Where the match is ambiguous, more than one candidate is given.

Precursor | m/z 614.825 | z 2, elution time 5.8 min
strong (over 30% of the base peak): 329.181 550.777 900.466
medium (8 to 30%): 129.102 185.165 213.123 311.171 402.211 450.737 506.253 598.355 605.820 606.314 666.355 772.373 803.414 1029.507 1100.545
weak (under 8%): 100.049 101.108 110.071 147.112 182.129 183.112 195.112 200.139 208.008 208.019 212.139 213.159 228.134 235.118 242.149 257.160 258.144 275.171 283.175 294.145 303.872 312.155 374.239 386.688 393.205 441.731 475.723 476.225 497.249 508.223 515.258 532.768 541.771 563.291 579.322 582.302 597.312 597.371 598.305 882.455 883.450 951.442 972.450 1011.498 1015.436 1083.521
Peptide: KAEPHSFREK
Certainty: 99%
Mods: none
Elemental formula: C54H85N17O16
Theoretical neutral mass: 1227.6360 Da
Measured neutral mass: 1227.635 Da
Ion assignments: 101.11 = a1 | 110.07 = Imm-H | 129.10 = y1-H2O | 147.11 = y1 | 182.13 = b2-H2O | 183.11 = b2-NH3 | 200.14 = b2 | 235.12 = internal PH | 258.14 = y2-H2O | 311.17 = b3-H2O | 312.16 = b3-NH3 | 329.18 = b3 | 393.21 = y6-H2O^2+ | 402.21 = y6^2+ | 441.73 = y7-H2O^2+ | 450.74 = y7^2+ | 506.25 = y8-H2O^2+ | 515.26 = y8^2+ | 532.77 = b9-H2O^2+ | 541.77 = b9^2+ | 550.78 = y9^2+ | 563.29 = b5 | 579.32 = y4 | 605.82 = parent-H2O^2+ | 606.31 = parent-NH3^2+ | 666.36 = y5 | 803.41 = y6 | 882.46 = y7-H2O | 900.47 = y7 | 1011.50 = y8-H2O | 1029.51 = y8 | 1083.52 = y9-NH3 | 1100.55 = y9

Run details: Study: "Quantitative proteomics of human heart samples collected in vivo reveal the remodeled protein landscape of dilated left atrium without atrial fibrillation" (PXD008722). The biological material was derived from Homo sapiens. Proteolysis was carried out with trypsin. Mass spectrometer: Q Exactive. Fragmentation method: HCD.